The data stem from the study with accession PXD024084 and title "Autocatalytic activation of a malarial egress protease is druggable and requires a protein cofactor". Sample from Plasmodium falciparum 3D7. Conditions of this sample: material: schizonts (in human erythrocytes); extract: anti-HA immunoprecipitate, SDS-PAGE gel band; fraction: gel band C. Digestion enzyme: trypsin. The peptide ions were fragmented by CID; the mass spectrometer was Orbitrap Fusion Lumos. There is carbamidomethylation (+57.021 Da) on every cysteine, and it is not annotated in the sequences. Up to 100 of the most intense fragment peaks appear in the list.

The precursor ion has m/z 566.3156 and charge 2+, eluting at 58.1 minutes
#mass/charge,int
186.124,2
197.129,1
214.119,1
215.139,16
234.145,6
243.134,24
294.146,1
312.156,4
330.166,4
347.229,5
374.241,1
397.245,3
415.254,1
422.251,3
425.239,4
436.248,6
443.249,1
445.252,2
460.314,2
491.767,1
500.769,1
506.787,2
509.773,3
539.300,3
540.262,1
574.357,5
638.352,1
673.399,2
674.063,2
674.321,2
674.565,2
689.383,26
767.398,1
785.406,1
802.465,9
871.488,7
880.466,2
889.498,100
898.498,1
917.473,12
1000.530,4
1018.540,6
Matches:
* IESIDNILSK 0.99
Mods: none; Formula: C49H86N12O18; Calculated monoisotopic mass: 1130.6183 Da; Intensity explained: 85%; Cleavages seen: 8 of 9; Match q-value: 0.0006; Organism: Plasmodium falciparum; Termini: one end was not made by the enzyme; Order not fixed by the main ion series: S9-K10
Identified fragments:
mz,ion
215.14,a2
234.15,y2
243.13,b2
312.16,b3-H2O
330.17,b3
347.23,y3
415.25,a4
425.24,b4-H2O
436.25,y8-H2O++
443.25,b4
445.25,y8++
460.31,y4
500.77,y9-H2O++
509.77,y9++
540.26,b5-H2O
574.36,y5
689.38,y6
767.40,b7-H2O
785.41,b7
802.47,y7
871.49,y8-H2O
889.50,y8
1000.53,y9-H2O
1018.54,y9